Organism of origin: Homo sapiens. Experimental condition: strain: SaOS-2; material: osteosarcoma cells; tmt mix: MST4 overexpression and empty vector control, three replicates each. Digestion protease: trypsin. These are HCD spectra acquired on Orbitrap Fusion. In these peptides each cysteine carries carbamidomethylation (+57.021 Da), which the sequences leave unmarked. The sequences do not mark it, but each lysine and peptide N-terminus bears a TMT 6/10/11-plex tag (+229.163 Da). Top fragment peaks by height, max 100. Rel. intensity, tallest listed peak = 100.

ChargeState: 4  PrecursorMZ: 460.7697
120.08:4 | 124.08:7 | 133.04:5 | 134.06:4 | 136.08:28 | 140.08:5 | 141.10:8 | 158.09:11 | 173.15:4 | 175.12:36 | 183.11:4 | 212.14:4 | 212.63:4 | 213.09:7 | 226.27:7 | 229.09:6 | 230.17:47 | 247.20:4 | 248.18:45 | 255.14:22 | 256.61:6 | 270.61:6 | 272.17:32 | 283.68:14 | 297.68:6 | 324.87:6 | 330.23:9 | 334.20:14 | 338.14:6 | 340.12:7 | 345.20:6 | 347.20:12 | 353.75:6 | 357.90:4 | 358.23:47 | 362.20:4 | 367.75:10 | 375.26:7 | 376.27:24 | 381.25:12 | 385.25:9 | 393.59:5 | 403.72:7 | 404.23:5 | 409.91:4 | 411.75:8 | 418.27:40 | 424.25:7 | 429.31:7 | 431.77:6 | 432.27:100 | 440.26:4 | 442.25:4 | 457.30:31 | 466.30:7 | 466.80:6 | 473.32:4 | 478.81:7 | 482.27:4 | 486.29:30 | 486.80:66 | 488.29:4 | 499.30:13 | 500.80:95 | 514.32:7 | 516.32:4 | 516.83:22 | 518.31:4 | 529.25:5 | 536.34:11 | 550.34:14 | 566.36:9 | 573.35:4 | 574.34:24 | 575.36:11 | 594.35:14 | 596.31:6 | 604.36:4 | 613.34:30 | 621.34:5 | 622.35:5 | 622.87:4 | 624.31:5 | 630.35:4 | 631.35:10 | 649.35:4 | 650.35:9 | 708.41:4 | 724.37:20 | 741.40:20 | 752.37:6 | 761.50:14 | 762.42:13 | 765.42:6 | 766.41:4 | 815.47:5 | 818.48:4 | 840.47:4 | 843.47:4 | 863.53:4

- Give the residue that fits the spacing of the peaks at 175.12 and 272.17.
  Taking the difference yields 97.05, in agreement with proline (P), residue mass 97.05.

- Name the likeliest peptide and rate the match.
  - FKEHVQNNLPR | confident

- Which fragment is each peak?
  120.08 (imm. F) | 158.09 (y1-17) | 175.12 (y1) | 230.17 (whole tag) | 255.14 (y2-17) | 272.17 (y2) | 334.20 (b4^3) | 367.75 (b2^2) | 385.25 (y3) | 409.91 (b6^3) | 432.27 (b3^2) | 482.27 (y4-17) | 499.30 (y4) | 500.80 (b4^2) | 550.34 (b5^2) | 613.34 (y5) | 724.37 (y6-17) | 741.40 (y6) | 840.47 (y7) | 863.53 (b3)